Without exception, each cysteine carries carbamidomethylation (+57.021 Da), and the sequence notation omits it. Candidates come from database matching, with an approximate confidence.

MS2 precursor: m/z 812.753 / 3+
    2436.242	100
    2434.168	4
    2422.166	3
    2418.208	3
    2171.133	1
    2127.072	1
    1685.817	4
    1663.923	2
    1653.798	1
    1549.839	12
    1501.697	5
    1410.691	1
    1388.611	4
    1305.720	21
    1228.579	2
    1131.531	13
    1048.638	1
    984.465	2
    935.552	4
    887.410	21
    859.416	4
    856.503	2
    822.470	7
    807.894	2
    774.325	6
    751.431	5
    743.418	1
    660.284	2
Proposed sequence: HQEQHNIPFPCLLAGGLLTYK, 99%
Formula: C111H170N30O30S; Calculated monoisotopic mass: 2435.2420 Da; Share of listed intensity explained: 93%; Bonds covered: 12 of 20; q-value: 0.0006; Protein: Dual E2 ubiquitin-conjugating enzyme/E3 ubiquitin-protein ligase BIRC6 (Birc6, O88738); Position in protein: 559-579; Taxon: Mus musculus; Order not shown by the fragments: H1-Q2, E3-H5, G15-T19, Y20-K21
Interpreted peaks:
p	2436.242
b(7)	887.410
y(12)	1305.720
b(9)	1131.531
y(14)	1549.839
y(8)	822.470
b(6)	774.325
y(7)	751.431
b(12)	1501.697
y(9)	935.552
b(11)	1388.611
b(14)	1685.817
a(7)	859.416
b(8)	984.465
b(5)	660.284
b(13)++	807.894
b(10)	1228.579
b(19)	2127.072
y(10)	1048.638
y(19)	2171.133

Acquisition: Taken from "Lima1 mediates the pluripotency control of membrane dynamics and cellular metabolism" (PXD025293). Taxonomy: Mus musculus. Sample details: treatment: proximity-dependent biotinylation of Lima1 interactors; extract: anti-biotin antibody enrichment of biotinylated peptides. Protein cleavage by trypsin. The data come from timsTOF Pro. These are deconvoluted peaks, so an ion of higher charge, the precursor included, can appear at its 1+ m/z.